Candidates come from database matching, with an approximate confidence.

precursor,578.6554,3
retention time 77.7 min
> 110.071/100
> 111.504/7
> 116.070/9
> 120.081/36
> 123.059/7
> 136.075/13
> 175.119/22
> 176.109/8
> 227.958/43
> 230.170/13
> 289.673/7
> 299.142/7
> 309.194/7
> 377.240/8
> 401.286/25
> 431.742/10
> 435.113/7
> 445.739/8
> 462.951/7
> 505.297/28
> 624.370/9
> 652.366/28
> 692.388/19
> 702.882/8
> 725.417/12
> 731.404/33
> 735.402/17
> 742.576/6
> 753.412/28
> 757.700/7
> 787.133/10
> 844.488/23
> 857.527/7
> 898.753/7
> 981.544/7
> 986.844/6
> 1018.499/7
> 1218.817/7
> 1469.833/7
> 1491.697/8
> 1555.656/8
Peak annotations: immonium H = 110.071; immonium F = 120.081; y1 = 175.119; intact tag = 230.170; b1 = 377.240; y3 = 401.286; b5++ = 445.739; b2 = 505.297; a3 = 624.370; b3 = 652.366; a4 = 725.417; y7 = 731.404; b4-H2O = 735.402; b4 = 753.412; y8 = 844.488; y9 = 981.544
ID: [TMT6plex]-FQFTHLSAGDLLR [99%]
Mods: a TMT 6/10/11-plex tag on the N-terminus
Formula: C77[13C]4H125N20[15N]O21
Error: -1.1 ppm
Bonds covered: 8 of 12
From protein: adenylate kinase (Cmpk, Q8IGD0)
Species: Drosophila melanogaster
Measured neutral mass: 1732.944 Da
Residues whose order the peaks leave open: S7-D10

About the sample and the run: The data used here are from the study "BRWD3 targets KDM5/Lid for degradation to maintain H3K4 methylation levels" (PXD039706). This one is from Drosophila melanogaster. 18-24 h embryos lysed in NP40 buffer; anti-HA magnetic bead IP; methanol/chloroform precipitation, trypsin digestion, TMT10plex labelling, pooled; MudPIT (C18/SCX) nanoLC-MS/MS with data-dependent HCD on Orbitrap. Experimental condition: material: embryos; time: 18-24 h after egg laying; extract: anti-HA immunoprecipitation; mixed conditions: BRWD3-HA IP and Oregon-R control IP, 3 replicates each. The digesting enzyme was trypsin. The mass spectrometer used was Orbitrap Fusion, with HCD as the fragmentation method.